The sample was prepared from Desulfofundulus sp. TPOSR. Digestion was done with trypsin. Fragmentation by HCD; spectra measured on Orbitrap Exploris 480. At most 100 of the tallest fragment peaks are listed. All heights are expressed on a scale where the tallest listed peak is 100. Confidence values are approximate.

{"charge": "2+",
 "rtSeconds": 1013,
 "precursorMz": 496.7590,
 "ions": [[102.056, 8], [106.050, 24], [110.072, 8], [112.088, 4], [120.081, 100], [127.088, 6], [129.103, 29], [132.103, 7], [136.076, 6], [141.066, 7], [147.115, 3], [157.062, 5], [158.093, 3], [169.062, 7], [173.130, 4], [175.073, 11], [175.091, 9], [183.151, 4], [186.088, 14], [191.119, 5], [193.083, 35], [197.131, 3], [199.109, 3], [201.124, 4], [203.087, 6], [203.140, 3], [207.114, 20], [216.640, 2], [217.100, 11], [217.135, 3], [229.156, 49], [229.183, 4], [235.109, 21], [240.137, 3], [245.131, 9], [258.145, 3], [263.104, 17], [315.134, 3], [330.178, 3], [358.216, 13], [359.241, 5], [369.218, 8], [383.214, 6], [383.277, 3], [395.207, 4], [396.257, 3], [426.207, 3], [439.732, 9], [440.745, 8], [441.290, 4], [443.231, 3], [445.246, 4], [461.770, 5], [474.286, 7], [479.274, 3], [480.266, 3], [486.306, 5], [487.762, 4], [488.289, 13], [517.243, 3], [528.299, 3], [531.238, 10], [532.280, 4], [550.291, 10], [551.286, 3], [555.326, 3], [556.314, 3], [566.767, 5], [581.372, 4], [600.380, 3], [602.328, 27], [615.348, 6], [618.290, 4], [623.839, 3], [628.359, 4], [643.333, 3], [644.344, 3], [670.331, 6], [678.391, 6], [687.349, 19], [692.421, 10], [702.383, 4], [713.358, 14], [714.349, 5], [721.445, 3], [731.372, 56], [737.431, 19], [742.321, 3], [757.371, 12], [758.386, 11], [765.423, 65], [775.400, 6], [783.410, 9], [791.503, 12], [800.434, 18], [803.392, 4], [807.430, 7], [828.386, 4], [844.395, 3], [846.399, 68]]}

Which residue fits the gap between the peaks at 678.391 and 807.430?
The step is 129.039; glutamate (E) has residue mass 129.043 and matches it.

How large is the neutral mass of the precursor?
991.503 Da. Working: subtract the proton mass 1.00728 from the m/z, then multiply by 2.

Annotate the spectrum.
y1 +S: 106.050
y2 +S: 193.083
y5 +PFL: 550.291
y6 +K: 678.391
y7 +E: 807.430
b2 +AN: 186.088
b3 +E: 315.134
b4 +K: 443.231
b6 +PF: 687.349
b7 +L: 800.434
y2-H2O: 175.073
y5-H2O: 532.280
b2-NH3: 169.062
b7-NH3: 783.410
a2: 158.093
internal PFL: 358.216
internal PFLS: 445.246
immonium E: 102.056
immonium F: 120.081

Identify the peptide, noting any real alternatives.
1. ANEKPFLSS: 99%

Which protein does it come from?
Uncharacterized protein (SAMN02745219_02499, A0A1M6J456, Desulfofundulus thermosubterraneus), residues 2 to 10.

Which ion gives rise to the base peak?
m/z 120.081 is immonium F: the immonium ion of phenylalanine.

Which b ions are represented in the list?
b2, b3, b4, b6 and b7.

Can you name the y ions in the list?
y1, y2, y5, y6 and y7.